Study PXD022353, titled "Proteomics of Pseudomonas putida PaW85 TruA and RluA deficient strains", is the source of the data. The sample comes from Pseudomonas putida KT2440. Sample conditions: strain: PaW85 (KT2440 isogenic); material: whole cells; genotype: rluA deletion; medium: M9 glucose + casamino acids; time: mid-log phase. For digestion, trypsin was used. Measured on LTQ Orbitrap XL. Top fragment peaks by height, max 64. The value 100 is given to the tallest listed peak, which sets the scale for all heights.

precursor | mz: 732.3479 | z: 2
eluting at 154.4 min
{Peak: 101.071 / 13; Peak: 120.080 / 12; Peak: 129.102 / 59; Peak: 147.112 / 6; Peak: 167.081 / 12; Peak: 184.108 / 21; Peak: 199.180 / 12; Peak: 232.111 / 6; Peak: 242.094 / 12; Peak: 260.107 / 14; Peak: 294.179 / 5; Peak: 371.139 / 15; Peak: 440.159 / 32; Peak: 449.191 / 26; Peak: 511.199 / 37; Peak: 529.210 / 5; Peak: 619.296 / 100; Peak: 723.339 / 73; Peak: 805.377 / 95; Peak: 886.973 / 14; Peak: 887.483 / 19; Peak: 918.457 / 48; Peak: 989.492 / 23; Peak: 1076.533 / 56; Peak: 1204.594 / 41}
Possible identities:
* QMQSALWGLGGC(+57.02)R: confident, 99%
Mods: carbamidomethylation on C12 | Molecular formula: C61H98N20O18S2 | Monoisotopic mass: 1462.6809 Da | Share of listed intensity explained: 70% | Backbone bonds with an ion: 7 of 12 | Residues the ladder does not order: Q1-M2, G8-L9, G10-R13
Labelled peaks: {"101.071": "a1+", "232.111": "a2+", "242.094": "b2-H2O+", "260.107": "b2+", "371.139": "b3-NH3+", "449.191": "y4+", "529.210": "b5-NH3+", "619.296": "y6+", "723.339": "parent-H2O++", "805.377": "y7+", "918.457": "y8+", "989.492": "y9+", "1076.533": "y10+", "1204.594": "y11+"}